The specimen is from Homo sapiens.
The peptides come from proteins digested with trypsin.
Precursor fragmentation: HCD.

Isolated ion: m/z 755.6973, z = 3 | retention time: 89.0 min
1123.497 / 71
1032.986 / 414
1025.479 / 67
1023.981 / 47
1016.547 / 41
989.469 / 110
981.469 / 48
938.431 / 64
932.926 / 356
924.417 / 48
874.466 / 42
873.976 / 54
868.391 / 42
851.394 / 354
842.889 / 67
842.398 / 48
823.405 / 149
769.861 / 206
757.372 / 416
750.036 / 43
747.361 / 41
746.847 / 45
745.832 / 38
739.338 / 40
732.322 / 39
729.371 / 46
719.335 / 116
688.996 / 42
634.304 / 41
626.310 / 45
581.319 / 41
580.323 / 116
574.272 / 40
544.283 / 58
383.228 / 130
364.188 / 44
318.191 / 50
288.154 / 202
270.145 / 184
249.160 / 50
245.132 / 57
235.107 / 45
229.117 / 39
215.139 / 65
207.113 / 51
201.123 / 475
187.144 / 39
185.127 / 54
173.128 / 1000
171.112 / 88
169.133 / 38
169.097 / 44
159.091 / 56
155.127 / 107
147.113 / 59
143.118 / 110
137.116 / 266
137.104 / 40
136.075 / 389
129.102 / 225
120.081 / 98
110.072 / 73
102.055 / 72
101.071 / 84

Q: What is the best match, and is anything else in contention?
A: SISLYYTGEKGQN(deam)QDYRGGK
Match confidence: 95%

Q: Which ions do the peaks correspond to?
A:
147.113 y1
580.323 y5
823.405 y7
938.431 y8
626.310 y11(2+)
719.335 y13(2+)
769.861 y14(2+)
851.394 y15(2+)
932.926 y16(2+)
989.469 y17(2+)
1032.986 y18(2+)
688.996 y18(3+)
201.123 b2
288.154 b3
129.102 y1-H2O
842.398 y15-H2O(2+)
842.889 y15-NH3(2+)
924.417 y16-NH3(2+)
1023.981 y18-H2O(2+)
270.145 b3-H2O
383.228 b4-H2O
173.128 a2
364.188 internal-SLY
101.071 imm(Q)
102.055 imm(E)
136.075 imm(Y)